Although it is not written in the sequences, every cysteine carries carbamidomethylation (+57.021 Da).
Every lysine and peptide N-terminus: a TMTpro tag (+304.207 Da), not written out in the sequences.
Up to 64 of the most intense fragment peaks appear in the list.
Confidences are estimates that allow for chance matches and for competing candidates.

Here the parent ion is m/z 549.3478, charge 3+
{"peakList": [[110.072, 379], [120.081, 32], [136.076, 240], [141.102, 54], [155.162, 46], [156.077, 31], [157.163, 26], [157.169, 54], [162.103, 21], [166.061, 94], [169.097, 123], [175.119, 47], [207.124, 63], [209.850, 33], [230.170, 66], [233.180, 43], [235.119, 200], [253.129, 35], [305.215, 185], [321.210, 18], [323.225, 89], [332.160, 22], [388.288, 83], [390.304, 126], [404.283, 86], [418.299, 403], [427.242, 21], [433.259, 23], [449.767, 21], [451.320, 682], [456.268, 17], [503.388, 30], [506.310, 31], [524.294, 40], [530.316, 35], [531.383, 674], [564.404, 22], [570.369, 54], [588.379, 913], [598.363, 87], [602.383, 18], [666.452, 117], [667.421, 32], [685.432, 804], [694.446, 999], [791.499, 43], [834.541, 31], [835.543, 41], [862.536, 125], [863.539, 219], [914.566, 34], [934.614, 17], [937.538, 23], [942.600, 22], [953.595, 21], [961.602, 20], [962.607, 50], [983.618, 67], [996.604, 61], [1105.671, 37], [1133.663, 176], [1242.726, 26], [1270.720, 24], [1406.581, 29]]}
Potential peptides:
* ILYPAVPHK - 0.99
Mods: only the fixed ones; Chemical formula: C67[13C]14H130N14[15N]4O17; Monoisotopic mass: 1645.0212 Da; Precursor mass error: +0.2 ppm; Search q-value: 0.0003; Measured neutral mass: 1645.022 Da
Peak assignments: 110.072 = imm(H), 136.076 = imm(Y), 141.102 = int. PA-CO, 169.097 = int. PA, 207.124 = int. PH-CO, 235.119 = int. PH, 305.215 = whole tag, 332.160 = int. YPA, 390.304 = a1+, 418.299 = b1+, 451.320 = y1+, 503.388 = a2+, 531.383 = b2+, 570.369 = y2-H2O+, 588.379 = y2+, 598.363 = b8++, 666.452 = a3+, 667.421 = y3-H2O+, 685.432 = y3+, 694.446 = b3+, 791.499 = b4+, 834.541 = a5+, 862.536 = b5+, 961.602 = b6+

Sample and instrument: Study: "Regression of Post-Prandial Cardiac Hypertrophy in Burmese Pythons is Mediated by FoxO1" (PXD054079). The sample was prepared from Python bivittatus. Sample details: material: heart ventricle tissue; mixed: pooled feeding timepoints (TMT multiplex). The protein sample was treated with trypsin for digestion. The data come from Q Exactive HF-X. Where isotope peaks gave a fragment's charge, it was converted to its singly charged m/z.